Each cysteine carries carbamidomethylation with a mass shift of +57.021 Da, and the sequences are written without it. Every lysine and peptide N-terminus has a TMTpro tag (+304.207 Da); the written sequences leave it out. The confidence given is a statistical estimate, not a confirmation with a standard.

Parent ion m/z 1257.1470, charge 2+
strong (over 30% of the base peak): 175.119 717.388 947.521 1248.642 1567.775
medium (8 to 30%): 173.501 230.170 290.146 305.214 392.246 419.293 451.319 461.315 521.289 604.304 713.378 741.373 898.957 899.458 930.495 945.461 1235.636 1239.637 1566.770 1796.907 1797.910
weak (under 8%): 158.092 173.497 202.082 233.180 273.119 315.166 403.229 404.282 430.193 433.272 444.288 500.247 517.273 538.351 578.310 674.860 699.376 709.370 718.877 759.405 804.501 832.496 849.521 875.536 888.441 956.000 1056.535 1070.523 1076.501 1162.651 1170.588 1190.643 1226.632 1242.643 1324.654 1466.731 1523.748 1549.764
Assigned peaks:
717.388 y6
175.119 y1
947.521 b7
1248.642 prec-NH3(2+)
1567.775 y15 isotope
1797.910 b16 isotope
899.458 b16(2+) isotope
1566.770 y15
461.315 b1
305.214 cleaved tag
1796.907 b16
930.495 b7-NH3
604.304 y5
898.957 b16(2+)
290.146 y2
699.376 y6-H2O
158.092 y1-NH3
517.273 y4
832.496 b6
709.370 b13-H2O(2+)
804.501 a6
403.229 y3
273.119 y2-NH3
1190.643 b10
315.166 int. ISN
202.082 int. SN
1162.651 a10
430.193 int. DISN
500.247 y4-NH3
674.860 b12(2+)
ID: RGTGGVDTAATGSVFDISNLDR
Match confidence: confident
Mass error: -1.9 ppm | Protein: Creatine kinase U-type, mitochondrial (Ckmt1, Q5BJT9) | Observed mass: 2512.279 Da | Order not fixed by the main ion series: G2-V6, T8-A10, T11-G12, S13-D16

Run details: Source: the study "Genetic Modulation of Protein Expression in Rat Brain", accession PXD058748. Sample species: Rattus norvegicus. Experimental condition: material: whole brain. The protease used was trypsin. Setup: Orbitrap Fusion, HCD.